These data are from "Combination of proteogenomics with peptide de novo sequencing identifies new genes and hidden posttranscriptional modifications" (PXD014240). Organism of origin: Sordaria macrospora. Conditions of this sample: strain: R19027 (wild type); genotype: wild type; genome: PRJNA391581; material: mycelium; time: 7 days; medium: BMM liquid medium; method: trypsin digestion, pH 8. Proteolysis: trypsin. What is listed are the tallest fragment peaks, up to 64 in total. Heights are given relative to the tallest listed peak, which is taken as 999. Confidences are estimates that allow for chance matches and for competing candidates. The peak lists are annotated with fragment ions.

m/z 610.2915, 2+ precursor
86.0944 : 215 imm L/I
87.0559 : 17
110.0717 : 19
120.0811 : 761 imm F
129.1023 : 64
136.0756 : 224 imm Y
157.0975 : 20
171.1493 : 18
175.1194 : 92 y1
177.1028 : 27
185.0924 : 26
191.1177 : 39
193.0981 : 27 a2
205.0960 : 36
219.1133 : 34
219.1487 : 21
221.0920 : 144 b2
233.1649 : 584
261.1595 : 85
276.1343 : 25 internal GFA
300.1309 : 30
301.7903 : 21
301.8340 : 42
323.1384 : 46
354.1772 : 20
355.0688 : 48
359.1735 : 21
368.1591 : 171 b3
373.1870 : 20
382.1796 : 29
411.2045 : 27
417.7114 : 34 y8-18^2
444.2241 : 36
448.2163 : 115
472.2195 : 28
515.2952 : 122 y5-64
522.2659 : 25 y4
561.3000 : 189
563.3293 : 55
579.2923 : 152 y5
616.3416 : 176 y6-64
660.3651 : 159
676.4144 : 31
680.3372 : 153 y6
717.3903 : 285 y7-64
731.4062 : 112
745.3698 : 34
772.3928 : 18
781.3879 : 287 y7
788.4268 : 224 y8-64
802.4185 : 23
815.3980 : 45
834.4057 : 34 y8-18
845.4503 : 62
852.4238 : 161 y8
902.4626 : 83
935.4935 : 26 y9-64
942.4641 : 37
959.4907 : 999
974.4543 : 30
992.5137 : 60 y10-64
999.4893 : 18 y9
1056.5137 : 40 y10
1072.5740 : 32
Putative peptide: YGFATTGSLM[Oxidation]R (very high, 99%)
PTMs: oxidation on M10
Formula: C53H82N14O17S
Calculated monoisotopic mass: 1218.5703 Da
Bonds covered: 8 of 10
Source protein: Alpha-mannosidase (SMACR_00353, A0A8S8ZHH8)
Residues: 907-917
Organism: Sordaria macrospora
Measured neutral mass: 1218.568 Da
Order not fixed by the main ion series: S8-M10